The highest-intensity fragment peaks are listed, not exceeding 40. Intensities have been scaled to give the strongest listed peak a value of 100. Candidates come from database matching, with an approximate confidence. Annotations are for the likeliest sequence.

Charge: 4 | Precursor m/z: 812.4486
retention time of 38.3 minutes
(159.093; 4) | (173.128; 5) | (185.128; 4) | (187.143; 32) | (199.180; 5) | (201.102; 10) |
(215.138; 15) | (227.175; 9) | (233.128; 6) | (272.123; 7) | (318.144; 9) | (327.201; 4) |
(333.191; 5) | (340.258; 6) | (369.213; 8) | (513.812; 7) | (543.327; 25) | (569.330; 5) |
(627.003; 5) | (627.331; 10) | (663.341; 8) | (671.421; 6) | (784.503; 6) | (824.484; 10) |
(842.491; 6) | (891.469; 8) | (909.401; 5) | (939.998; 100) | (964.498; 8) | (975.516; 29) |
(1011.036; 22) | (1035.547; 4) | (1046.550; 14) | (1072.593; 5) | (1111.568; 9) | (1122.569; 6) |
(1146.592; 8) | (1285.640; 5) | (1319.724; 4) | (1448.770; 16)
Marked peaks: [(333.19, "y2"), (543.33, "y4"), (671.42, "y5"), (784.50, "y6"), (1319.72, "y11"), (1448.77, "y12"), (891.47, "y15(2+)"), (940.00, "y16(2+)"), (627.00, "y16(3+)"), (975.52, "y17(2+)"), (1011.04, "y18(2+)"), (1046.55, "y19(2+)"), (1146.59, "y21(2+)"), (215.14, "b2"), (842.49, "b9"), (369.21, "b4-18"), (569.33, "b6-18"), (824.48, "b9-18"), (187.14, "a2"), (185.13, "internal AL"), (272.12, "internal AEA"), (318.14, "internal PYG"), (327.20, "internal AALA"), (159.09, "immonium W")]
Proposed peptide: TITALSLAALAEAAAPYGIESFDSVLKPLWK (prob. 90%)
PTMs: none
Chemical formula: C152H240N34O44
Theoretical neutral mass: 3245.7588 Da
Error: +2.0 ppm
Bonds covered: 14 of 30
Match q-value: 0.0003

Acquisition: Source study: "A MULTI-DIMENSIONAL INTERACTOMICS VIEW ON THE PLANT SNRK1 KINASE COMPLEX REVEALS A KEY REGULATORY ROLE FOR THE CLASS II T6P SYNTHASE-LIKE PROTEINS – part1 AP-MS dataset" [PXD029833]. Origin (species): Arabidopsis thaliana. Proteins were subjected to digestion with trypsin.